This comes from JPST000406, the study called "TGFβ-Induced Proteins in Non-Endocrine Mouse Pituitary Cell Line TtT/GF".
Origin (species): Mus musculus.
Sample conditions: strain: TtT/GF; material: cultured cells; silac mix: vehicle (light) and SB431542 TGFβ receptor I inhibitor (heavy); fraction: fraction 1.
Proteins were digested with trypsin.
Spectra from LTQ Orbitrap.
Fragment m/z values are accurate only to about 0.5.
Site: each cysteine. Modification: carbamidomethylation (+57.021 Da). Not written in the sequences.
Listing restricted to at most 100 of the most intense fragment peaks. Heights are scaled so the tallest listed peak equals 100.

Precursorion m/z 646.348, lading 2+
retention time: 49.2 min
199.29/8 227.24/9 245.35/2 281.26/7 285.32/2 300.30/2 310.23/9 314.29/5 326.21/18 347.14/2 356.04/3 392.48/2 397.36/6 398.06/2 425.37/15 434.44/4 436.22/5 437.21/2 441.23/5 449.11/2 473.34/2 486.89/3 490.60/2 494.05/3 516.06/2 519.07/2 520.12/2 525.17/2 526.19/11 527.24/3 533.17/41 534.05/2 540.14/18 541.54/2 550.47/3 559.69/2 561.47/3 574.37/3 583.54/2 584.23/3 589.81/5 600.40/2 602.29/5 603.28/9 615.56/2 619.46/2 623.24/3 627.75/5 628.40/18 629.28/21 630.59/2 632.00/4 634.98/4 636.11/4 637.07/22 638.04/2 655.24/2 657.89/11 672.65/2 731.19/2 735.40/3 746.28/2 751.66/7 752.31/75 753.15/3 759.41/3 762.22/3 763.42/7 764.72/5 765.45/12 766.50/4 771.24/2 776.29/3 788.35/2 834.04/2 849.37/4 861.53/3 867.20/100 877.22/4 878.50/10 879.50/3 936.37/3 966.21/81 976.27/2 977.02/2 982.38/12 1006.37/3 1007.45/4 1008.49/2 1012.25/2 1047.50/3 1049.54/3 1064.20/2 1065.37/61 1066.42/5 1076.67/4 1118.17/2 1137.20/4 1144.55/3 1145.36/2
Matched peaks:
867.20 y7
966.21 y8
752.31 y6
1065.37 y9
533.17 y9(2+)
540.14 b5
326.21 b3
425.37 b4 or y3
982.38 b9
526.19 y4
227.24 b2
310.23 y2
1066.42 y9 isotope
1047.50 y9-18
527.24 y4 isotope
753.15 y6 isotope
Top candidate: LLVVDPETDER[+6.0201] (confidence 0.99)
Elemental formula: C49[13C]6H92N14O21; Backbone bonds with an ion: 6 of 10; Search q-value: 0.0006; Measured neutral mass: 1290.681 Da; Order not shown by the fragments: P6-E7, T8-D9, E10-R11